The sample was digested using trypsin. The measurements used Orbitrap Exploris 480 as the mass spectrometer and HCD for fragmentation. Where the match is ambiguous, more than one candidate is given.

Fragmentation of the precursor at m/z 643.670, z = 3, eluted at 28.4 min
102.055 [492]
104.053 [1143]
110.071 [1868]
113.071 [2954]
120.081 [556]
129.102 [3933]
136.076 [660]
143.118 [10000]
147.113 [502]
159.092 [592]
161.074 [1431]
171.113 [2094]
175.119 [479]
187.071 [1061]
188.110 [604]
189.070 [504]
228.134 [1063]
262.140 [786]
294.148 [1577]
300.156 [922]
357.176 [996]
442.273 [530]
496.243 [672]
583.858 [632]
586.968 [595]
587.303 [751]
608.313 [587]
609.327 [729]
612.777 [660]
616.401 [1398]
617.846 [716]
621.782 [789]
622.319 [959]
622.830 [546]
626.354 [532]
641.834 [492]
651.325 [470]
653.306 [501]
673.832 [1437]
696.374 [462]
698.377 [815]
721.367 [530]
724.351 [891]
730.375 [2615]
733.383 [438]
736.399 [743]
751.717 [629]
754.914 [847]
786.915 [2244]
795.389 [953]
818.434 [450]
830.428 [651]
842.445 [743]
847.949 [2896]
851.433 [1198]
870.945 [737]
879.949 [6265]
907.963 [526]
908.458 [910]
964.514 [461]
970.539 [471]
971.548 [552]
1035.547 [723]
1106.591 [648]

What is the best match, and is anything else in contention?
GIGEILCHAAIDKAKDM(ox)K
Chance of being right: 0.99

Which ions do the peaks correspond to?
Imm-E = 102.055, Imm-M = 104.053, Imm-H = 110.071, y1-H2O = 129.102, a2 = 143.118, y1 = 147.113, b2 = 171.113, int GE = 187.071, b3 = 228.134, y2 = 294.148, int IGE = 300.156, b4 = 357.176, y16+++ = 586.968, y16+++ isotope = 587.303, y5 = 608.313, y11++ = 622.319, y12-CH4SO++ = 641.834, y12++ = 673.832, y13-CH4SO++ = 698.377, y13-H2O++ = 721.367, y13++ = 730.375, y6 = 736.399, y14-CH4SO++ = 754.914, y14++ = 786.915, b16++ = 818.434, y16-CH4SO++ = 847.949, y7 = 851.433, y16-H2O++ = 870.945, y16++ = 879.949, y8 = 964.514, y9-CH4SO = 971.548, y9 = 1035.547, y10 = 1106.591